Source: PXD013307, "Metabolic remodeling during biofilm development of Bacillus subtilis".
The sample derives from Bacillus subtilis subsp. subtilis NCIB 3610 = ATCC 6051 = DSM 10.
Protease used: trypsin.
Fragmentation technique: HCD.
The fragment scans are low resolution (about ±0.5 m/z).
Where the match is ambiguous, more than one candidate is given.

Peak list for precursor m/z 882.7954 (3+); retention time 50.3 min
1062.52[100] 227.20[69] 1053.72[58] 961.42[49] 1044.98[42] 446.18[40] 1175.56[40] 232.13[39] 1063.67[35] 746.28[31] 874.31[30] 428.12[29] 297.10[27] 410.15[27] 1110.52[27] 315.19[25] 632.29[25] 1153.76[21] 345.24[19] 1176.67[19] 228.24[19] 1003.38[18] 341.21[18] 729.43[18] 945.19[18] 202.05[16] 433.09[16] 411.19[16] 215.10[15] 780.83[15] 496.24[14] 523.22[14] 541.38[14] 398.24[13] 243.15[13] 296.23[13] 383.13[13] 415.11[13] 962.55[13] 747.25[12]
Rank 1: LLNSLTDESLKQEITSQNWTLGR [99%]
Modifications: none; Elemental formula: C114H188N32O40; Calculated mass: 2645.3661 Da; Explained intensity: 72%; Bond coverage: 15 of 22; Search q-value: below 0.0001; Protein match: Uncharacterized protein YrdA (yrdA, O07079); Position in protein: 22-44; Species: Bacillus subtilis
Matched peaks:
1062.52[100] [y9] 227.20[69] [b2] 1053.72[58] [y18 2+] 961.42[49] [y8] 1044.98[42] [unknown] 446.18[40] [y4] 1175.56[40] [y10] 232.13[39] [y2] 1063.67[35] [y9 isotope] 746.28[31] [y6] 874.31[30] [y7] 428.12[29] [b4] 297.10[27] [unknown] 410.15[27] [b4-H2O] 1110.52[27] [y19 2+] 315.19[25] [unknown] 632.29[25] [y5] 1153.76[21] [y20 2+] 345.24[19] [y3] 1176.67[19] [y10 isotope] 228.24[19] [unknown] 1003.38[18] [y17 2+] 341.21[18] [b3] 729.43[18] [unknown] 945.19[18] [unknown] 202.05[16] [unknown] 433.09[16] [unknown] 411.19[16] [unknown] 215.10[15] [y2-NH3] 780.83[15] [y13 2+] 496.24[14] [unknown] 523.22[14] [unknown] 541.38[14] [b5] 398.24[13] [unknown] 243.15[13] [unknown] 296.23[13] [unknown] 383.13[13] [unknown] 415.11[13] [unknown] 962.55[13] [y8 isotope] 747.25[12] [y6 isotope]